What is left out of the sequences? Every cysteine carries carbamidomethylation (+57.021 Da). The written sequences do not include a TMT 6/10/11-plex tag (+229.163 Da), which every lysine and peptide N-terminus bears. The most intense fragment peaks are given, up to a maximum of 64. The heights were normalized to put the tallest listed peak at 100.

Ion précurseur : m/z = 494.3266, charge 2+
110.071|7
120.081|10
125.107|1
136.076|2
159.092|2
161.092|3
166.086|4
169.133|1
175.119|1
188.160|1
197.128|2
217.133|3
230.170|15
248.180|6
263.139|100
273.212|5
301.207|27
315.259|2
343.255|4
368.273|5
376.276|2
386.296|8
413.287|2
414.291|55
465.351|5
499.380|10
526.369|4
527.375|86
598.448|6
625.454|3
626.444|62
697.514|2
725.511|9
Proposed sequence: ALIVVPF (near certain)
Modifications: only the fixed ones
Chemical formula: C47[13C]4H83N8[15N]O10
Monoisotopic mass: 986.6367 Da
Mass error: +1.9 ppm
Explained intensity: 88%
Backbone bonds with an ion: 6 of 6
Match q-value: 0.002
Termini: one end was not made by the enzyme
Identified fragments: y_2+ 263.14, b_3+ 527.38, b_4+ 626.44, b_2+ 414.29, b_1+ 301.21, whole tag 230.17, imm F 120.08, a_3+ 499.38, b_5+ 725.51, a_2+ 386.30, a_4+ 598.45, a_1+ 273.21, y_1+ 166.09, a_5+ 697.51, internal VP 197.13, internal VP-CO 169.13

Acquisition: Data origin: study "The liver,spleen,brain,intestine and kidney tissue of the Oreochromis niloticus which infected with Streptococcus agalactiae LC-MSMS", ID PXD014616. The sample was taken from Oreochromis niloticus niloticus. Recorded for this sample: fraction: 10. Protease for the digest: trypsin. For these measurements the instrument was Q Exactive and fragmentation was done by HCD.